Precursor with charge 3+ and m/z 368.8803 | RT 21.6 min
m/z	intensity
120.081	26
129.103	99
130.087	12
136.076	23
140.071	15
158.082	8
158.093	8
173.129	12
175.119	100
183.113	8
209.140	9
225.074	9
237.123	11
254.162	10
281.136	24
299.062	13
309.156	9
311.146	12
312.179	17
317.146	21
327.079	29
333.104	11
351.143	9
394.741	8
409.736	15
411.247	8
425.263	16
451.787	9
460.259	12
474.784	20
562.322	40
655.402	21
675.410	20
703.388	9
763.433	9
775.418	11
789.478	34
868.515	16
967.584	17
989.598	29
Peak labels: y1 = 175.119, y2 = 312.179, y3 = 425.263, y4 = 562.322, y5 = 675.410, y1-17 = 158.093
Suggested sequence: ETAKIHIHR
Chance of being right: 99%
PTMs: none
Mass error: -0.8 ppm
Matched intensity: 25%
Source protein: Integrin beta-8 (ITGB8, P26012)
Protein positions: 457-465
Protein's organism: Homo sapiens
Observed mass: 1103.619 Da
Residues whose order the peaks leave open: E1-K4

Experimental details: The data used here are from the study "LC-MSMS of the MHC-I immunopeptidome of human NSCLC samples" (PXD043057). Sample: Homo sapiens. Sample conditions: material: lung tumor tissue; clinical group: non-small cell lung carcinoma; extract: MHC class I immunoprecipitation (W6/32), eluted peptides. These peptides were analyzed without prior protease digestion. What were the spectra measured on? orbitrap.